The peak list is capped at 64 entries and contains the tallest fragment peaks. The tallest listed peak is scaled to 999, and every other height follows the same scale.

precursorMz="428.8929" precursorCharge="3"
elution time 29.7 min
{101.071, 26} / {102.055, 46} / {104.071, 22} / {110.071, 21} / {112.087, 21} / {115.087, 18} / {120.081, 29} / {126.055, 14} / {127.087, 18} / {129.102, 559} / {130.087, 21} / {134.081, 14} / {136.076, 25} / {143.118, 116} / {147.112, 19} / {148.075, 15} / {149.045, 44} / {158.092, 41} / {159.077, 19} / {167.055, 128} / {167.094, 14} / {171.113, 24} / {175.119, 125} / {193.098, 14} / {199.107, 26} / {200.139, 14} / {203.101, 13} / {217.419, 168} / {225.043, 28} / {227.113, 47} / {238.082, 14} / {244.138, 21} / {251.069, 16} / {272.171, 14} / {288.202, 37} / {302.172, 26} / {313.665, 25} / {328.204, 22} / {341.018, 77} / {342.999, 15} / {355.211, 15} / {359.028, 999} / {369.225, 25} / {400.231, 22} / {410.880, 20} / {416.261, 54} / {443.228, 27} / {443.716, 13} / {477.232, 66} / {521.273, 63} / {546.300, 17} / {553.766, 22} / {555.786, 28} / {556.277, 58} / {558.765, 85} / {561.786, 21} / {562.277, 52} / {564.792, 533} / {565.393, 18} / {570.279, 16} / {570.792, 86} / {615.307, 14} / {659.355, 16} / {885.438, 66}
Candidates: {"[+57.0215]-VSRPENEQLR": "85%"}
Mods: carbamidomethylation on the N-terminus; Formula: C52H89N19O19; Precursor mass error: -1.0 ppm; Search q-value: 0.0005; Protein's organism: Homo sapiens; Neutral mass: 1283.657 Da; Order not shown by the fragments: P4-E5, N6-E7
Marked peaks:
m/z 101.071: Q immonium
m/z 102.055: E immonium
m/z 112.087: R-NH3 immonium
m/z 129.102: a1
m/z 158.092: y1-NH3
m/z 175.119: y1
m/z 288.202: y2
m/z 313.665: b5^2+
m/z 400.231: b3
m/z 416.261: y3
m/z 443.228: y7^2+
m/z 521.273: y8^2+
m/z 555.786: b9^2+
m/z 556.277: y9-NH3^2+
m/z 564.792: y9^2+
m/z 659.355: y5
m/z 885.438: y7

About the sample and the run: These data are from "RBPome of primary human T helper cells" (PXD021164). Sample species: Homo sapiens. The study maps RNA-binding proteins (the RBPome) of primary T helper cells by UV crosslinking followed by oligo-dT RNA interactome capture and orthogonal organic phase separation. This human RNA interactome capture subset compares UV-crosslinked with non-crosslinked CD4+ T cell blasts cultured under TH0 conditions from separate donors, plus one induced regulatory T cell sample. The sample: material: CD4+ T helper cells (TH0 culture); treatment: UV crosslinking; extract: oligo-dT RNA interactome capture eluate, RNase treated. Cleavage enzyme: trypsin. Instrument = Q Exactive HF; fragmentation = HCD.